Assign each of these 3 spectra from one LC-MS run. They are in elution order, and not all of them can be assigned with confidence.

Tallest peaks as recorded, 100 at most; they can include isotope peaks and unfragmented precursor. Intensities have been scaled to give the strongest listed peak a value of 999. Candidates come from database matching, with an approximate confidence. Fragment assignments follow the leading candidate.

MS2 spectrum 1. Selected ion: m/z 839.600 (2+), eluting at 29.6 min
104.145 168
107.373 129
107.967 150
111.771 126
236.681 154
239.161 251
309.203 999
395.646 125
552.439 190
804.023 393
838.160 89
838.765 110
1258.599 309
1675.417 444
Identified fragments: no ion series assigned
Best candidate: no reliable match

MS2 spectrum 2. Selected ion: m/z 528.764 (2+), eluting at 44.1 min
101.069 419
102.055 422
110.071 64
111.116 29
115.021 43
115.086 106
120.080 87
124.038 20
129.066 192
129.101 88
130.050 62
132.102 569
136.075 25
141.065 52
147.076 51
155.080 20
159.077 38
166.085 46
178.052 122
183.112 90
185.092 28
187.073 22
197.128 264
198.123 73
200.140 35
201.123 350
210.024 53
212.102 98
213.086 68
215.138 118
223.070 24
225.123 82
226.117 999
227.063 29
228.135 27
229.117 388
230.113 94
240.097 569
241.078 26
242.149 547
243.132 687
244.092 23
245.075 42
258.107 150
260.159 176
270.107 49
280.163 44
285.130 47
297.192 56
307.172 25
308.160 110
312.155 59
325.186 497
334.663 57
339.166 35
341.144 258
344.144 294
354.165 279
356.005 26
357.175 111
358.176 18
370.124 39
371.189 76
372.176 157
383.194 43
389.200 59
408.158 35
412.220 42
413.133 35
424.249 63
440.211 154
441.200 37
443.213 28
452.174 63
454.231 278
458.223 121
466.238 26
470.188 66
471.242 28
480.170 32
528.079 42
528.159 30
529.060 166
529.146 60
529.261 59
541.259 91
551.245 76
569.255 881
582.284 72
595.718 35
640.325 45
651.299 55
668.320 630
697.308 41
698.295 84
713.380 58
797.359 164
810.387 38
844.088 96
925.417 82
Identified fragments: 101.069 = immonium Q; 102.055 = immonium E; 132.102 = y(1); 201.123 = a(2); 229.117 = b(2); 242.149 = y(2)-H2O; 243.132 = y(2)-NH3; 260.159 = y(2); 325.186 = int(PQV); 339.166 = int(QVE-H2O); 341.144 = int(DPQ); 344.144 = b(3); 357.175 = int(QVE); 358.176 = int(QVE) 13C; 371.189 = y(3)-H2O; 372.176 = y(3)-NH3; 389.200 = y(3); 440.211 = int(DPQV); 441.200 = b(4); 454.231 = int(PQVE); 470.188 = int(EDPQ); 471.242 = y(4)-NH3; 541.259 = a(5); 551.245 = b(5)-H2O; 569.255 = b(5); 582.284 = int(PQVEQ); 640.325 = a(6); 651.299 = b(6)-NH3; 668.320 = b(6); 713.380 = y(6); 797.359 = b(7); 810.387 = y(7)-H2O; 925.417 = b(8)
Best candidate: VEDPQVEQL 95%
Modified residues: none
Chemical formula: C45H73N11O18

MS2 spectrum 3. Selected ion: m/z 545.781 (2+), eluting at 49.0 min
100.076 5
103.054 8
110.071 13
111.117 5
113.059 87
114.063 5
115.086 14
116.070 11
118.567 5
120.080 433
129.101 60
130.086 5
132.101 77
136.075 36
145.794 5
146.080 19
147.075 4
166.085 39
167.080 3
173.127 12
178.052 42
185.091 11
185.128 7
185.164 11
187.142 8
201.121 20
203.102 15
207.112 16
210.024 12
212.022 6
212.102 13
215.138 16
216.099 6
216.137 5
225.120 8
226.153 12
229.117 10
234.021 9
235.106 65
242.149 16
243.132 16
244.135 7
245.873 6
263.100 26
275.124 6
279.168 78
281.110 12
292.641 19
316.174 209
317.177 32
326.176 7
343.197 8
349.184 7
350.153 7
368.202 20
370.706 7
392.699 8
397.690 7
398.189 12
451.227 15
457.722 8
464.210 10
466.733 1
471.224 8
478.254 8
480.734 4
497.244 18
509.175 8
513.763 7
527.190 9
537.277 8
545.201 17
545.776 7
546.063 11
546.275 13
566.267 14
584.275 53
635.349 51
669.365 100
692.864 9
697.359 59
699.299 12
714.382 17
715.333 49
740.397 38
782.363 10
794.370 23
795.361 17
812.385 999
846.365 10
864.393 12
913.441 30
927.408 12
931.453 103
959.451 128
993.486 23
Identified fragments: 120.080 = immonium F; 132.101 = y(1); 173.127 = int(SL-CO); 201.121 = int(SL); 212.102 = b(2); 229.117 = int(LD); 235.106 = int(DF-CO); 263.100 = int(DF); 279.168 = y(2); 292.641 = b(5)(2+); 349.184 = b(6)(2+); 368.202 = b(3); 397.690 = b(7)-H2O(2+); 471.224 = b(8)-H2O(2+); 497.244 = b(4); 545.776 = precursor(2+); 566.267 = b(5)-H2O; 584.275 = b(5); 669.365 = a(6); 697.359 = b(6); 794.370 = b(7)-H2O; 795.361 = b(7)-NH3; 812.385 = b(7); 931.453 = a(8); 959.451 = b(8); 993.486 = y(8)
Best candidate: PNRESLDFL 98%
Modified residues: none
Chemical formula: C48H75N13O16

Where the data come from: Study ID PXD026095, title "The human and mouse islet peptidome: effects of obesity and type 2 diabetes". Species listed for the study: Homo sapiens and Mus musculus. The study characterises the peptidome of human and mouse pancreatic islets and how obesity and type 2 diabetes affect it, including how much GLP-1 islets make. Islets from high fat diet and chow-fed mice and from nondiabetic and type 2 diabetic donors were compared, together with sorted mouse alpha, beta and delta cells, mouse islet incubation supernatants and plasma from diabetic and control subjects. Was there a digestion step? No, the peptides were measured without protease treatment. Instrument for these spectra: Q Exactive.